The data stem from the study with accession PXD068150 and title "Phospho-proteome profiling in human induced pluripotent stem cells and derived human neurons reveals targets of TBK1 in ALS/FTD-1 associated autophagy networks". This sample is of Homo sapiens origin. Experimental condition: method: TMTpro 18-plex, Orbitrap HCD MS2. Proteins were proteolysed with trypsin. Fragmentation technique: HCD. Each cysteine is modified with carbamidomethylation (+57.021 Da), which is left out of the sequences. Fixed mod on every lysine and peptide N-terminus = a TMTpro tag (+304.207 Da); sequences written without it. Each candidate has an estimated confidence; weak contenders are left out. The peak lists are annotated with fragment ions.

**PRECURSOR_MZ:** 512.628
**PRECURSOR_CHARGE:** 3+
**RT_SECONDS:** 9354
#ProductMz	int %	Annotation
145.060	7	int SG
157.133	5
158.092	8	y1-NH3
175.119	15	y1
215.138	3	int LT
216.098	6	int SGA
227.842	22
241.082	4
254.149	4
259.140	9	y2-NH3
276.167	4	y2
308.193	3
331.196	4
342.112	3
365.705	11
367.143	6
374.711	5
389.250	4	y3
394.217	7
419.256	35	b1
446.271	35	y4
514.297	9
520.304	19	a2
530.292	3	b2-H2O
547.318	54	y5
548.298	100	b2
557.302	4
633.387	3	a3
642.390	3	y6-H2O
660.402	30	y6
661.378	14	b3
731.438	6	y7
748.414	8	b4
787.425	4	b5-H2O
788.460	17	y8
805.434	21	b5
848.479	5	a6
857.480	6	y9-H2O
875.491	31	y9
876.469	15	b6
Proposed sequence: NELSGALTGLTR (near certain)
Theoretical neutral mass: 1534.8640 Da
Share of listed intensity explained: 84%
From protein: Threonine--tRNA ligase 1, cytoplasmic (TARS1, P26639)
Position in protein: 443-454
Species: Homo sapiens
Observed mass: 1534.862 Da